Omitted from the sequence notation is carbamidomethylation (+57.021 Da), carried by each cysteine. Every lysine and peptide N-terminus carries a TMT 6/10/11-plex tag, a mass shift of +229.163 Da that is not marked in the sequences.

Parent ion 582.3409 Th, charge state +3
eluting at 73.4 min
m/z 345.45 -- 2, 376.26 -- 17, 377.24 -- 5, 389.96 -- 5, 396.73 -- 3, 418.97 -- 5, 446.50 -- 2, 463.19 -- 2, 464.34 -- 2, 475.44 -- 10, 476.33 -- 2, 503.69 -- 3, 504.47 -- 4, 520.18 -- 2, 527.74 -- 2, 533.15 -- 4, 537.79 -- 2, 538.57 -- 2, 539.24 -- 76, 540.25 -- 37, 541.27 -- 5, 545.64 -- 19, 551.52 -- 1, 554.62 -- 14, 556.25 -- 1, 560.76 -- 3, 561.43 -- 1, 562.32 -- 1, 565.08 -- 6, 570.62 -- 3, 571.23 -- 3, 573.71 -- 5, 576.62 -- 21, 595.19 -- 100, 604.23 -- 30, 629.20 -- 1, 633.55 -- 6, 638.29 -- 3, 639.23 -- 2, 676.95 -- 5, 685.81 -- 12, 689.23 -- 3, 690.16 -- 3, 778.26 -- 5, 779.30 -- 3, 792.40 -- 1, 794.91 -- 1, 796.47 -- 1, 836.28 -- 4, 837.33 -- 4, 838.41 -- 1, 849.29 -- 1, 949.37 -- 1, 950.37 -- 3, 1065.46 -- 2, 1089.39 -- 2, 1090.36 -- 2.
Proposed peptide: MSIQFLGTVYK (very strong, 99%)
Mods: only the fixed ones | Elemental formula: C76[13C]8H135N15[15N]2O20S | Calculated mass: 1743.9999 Da | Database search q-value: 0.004 | Protein's organism: Homo sapiens | Peptide ends: one end was not made by the enzyme
Matched peaks:
b_9-18(2+)	595.19
y_2	539.24
b_9(2+)	604.23
precursor-18(3+)	576.62
b_8-18(2+) or b_8-17(2+)	545.64
y_1	376.26
b_8(2+)	554.62
b_10(2+)	685.81
b_6(2+)	475.44
y_1 iso1	377.24
b_5	836.28
b_7(2+)	503.69
b_4	689.23
y_3	638.29

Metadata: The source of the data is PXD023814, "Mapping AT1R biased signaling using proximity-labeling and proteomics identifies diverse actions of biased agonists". Sample species: Homo sapiens. Recorded for this sample: material: cells (streptavidin-enriched proximity-labeled proteins); genotype: doxycycline-inducible AT1R-APEX overexpression; extract: biotin-streptavidin enrichment; method: TMT multiplexed labeling, Orbitrap. Digestion of the proteins employed trypsin. These are CID spectra. Low-resolution MS/MS; allow 0.5 m/z on fragment masses.